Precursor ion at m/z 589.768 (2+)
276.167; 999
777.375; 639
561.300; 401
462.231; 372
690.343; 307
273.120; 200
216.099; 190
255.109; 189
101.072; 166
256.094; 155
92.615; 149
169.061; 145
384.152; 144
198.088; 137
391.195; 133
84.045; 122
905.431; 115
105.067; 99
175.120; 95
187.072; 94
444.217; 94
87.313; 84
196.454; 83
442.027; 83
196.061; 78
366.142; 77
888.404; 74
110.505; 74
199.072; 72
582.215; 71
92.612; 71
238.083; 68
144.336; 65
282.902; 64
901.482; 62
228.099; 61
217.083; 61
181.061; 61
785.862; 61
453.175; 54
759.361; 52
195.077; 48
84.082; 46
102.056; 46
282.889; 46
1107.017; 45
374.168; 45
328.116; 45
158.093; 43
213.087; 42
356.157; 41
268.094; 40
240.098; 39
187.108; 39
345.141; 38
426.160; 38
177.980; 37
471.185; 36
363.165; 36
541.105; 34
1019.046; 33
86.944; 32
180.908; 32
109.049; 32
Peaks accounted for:
* 175.120 = y1
* 276.167 = y2
* 391.195 = y3
* 462.231 = y4
* 561.300 = y5
* 690.343 = y6
* 777.375 = y7
* 905.431 = y8
* 187.072 = b2
* 158.093 = y1-NH3
* 374.168 = y3-NH3
* 444.217 = y4-H2O
* 759.361 = y7-H2O
* 888.404 = y8-NH3
* 169.061 = b2-H2O
* 256.094 = b3-H2O
* 384.152 = b4-H2O
* 471.185 = b5-H2O
* 102.056 = a1
* 198.088 = int(SQ-H2O)
* 199.072 = int(SE-H2O)
* 216.099 = int(SQ)
* 217.083 = int(SE)
* 255.109 = int(GSQ-H2O)
* 273.120 = int(GSQ)
* 345.141 = int(QSE)
* 84.045 = imm(E-H2O)
* 101.072 = imm(Q)
Candidate: EGSQSEVADTR
Match confidence: near certain, 99%
Formula: C45H75N15O22; Monoisotopic mass: 1177.5211 Da; Explained intensity: 71%; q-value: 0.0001; Protein: Gelsolin (GSN, A0A671U3D8); Residues: 559-569; Taxon: Sparus aurata; Neutral mass: 1177.521 Da

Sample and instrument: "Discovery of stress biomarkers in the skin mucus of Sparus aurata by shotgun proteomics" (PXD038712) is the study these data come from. The material is from Sparus aurata. Conditions of this sample: material: skin mucus; treatment: hypoxia. Enzyme used for proteolysis: trypsin. Analysis was carried out on Q Exactive.